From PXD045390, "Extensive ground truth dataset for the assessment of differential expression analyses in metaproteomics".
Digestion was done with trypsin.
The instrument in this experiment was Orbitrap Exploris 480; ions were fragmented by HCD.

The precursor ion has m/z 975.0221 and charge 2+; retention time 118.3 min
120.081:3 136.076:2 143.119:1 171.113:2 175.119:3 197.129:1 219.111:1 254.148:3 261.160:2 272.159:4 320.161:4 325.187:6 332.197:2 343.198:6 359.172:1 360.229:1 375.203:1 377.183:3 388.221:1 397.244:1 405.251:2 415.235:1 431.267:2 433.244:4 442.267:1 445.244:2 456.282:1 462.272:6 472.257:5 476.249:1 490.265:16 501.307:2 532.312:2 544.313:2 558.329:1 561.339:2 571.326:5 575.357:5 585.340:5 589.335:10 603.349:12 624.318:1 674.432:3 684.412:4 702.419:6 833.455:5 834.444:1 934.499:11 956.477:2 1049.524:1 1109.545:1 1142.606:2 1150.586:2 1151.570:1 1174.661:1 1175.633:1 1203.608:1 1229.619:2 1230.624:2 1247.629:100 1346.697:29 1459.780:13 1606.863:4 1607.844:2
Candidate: GITAFIVPTDTPGYEVIR
Reliability: 99%
Modified residues: none; Chemical formula: C90H141N21O27; Monoisotopic mass: 1948.0306 Da; Mass error: -0.5 ppm; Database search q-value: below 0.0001; Measured neutral mass: 1948.030 Da; Residues whose order the peaks leave open: G1-I2, P12-I17
Identified fragments:
1247.629: y(11)
1346.697: y(12)
490.265: b(5)
1459.780: y(13)
603.349: b(6)
934.499: y(8)
702.419: b(7)
325.187: b(4)-18
462.272: a(5)
343.198: b(4)
472.257: b(5)-18
585.340: b(6)-18
833.455: y(7)
575.357: a(6)
320.161: TAF internal
433.244: ITAF internal
272.159: b(3)
1606.863: y(14)
684.412: b(7)-18
254.148: b(3)-18
120.081: imm F
175.119: y(1)
1230.624: y(11)-18 M+1
1229.619: y(11)-18
332.197: AFI internal
261.160: FI internal
171.113: b(2)
1150.586: y(10)
136.076: imm Y
431.267: AFIV internal
1049.524: y(9)
143.119: a(2)
219.111: AF internal
624.318: y(11)^2+
197.129: VP internal
360.229: FIV internal